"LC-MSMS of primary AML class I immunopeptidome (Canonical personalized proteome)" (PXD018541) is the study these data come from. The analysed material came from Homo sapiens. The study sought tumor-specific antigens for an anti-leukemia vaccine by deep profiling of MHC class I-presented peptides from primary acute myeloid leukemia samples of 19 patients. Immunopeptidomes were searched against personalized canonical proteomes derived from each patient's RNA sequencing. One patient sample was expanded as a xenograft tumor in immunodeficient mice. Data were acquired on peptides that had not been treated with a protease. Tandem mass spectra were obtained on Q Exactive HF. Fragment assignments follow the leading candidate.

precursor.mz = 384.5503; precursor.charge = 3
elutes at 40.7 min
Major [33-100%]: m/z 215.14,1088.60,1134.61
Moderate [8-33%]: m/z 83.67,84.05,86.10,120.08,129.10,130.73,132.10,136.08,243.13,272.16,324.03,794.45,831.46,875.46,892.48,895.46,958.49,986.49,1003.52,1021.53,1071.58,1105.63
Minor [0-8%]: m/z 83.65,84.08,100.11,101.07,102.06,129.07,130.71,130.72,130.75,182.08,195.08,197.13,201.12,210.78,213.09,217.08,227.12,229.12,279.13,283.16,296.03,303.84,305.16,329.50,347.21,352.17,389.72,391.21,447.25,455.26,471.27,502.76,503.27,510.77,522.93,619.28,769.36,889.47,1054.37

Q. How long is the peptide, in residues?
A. 9 residues.

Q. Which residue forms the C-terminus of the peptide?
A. The residue is leucine or isoleucine (L/I).

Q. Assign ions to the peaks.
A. [(86.10, "immonium L/I"), (875.46, "b7-NH3"), (120.08, "immonium F"), (84.05, "immonium Q-NH3"), (1003.52, "b8-NH3"), (892.48, "b7"), (132.10, "y1"), (243.13, "y2-NH3"), (510.77, "b8²⁺"), (389.72, "b6²⁺"), (84.08, "immonium K-NH3"), (227.12, "b2-NH3"), (101.07, "immonium Q"), (503.27, "b4")]

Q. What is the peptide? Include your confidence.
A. SRMKKFNQL (0.99)